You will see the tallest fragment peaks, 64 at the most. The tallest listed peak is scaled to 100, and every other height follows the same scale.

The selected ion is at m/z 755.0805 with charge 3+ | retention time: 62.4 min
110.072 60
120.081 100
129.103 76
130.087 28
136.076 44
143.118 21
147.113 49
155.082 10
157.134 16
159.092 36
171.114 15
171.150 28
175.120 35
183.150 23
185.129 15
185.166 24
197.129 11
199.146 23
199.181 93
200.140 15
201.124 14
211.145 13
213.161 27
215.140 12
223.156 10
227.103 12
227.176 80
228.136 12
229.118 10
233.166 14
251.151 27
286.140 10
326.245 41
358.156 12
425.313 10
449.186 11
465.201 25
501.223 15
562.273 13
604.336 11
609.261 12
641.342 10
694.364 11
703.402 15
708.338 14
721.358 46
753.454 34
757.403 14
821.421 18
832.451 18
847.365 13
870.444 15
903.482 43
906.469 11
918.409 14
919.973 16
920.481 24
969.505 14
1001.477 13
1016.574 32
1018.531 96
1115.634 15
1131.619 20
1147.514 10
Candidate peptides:
1. LIVVVGGIDEHLPSLPSTTGMK, 0.90
Elemental formula: C101H171N25O31S
Theoretical neutral mass: 2262.2294 Da
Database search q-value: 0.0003
Marked peaks:
ion	m/z
y1	147.113
y7	721.358
y10	1018.531
y11	1131.619
y17²⁺	870.444
y18²⁺	919.973
y19²⁺	969.505
b2	227.176
b3	326.245
b4	425.313
y1-H2O	129.103
y1-NH3	130.087
a2	199.181
internal GGI	228.136
internal GID	286.140
immonium H	110.072
y18²⁺ isotope	920.481

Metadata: Protein cleavage by trypsin. For these spectra the fragmentation method was HCD.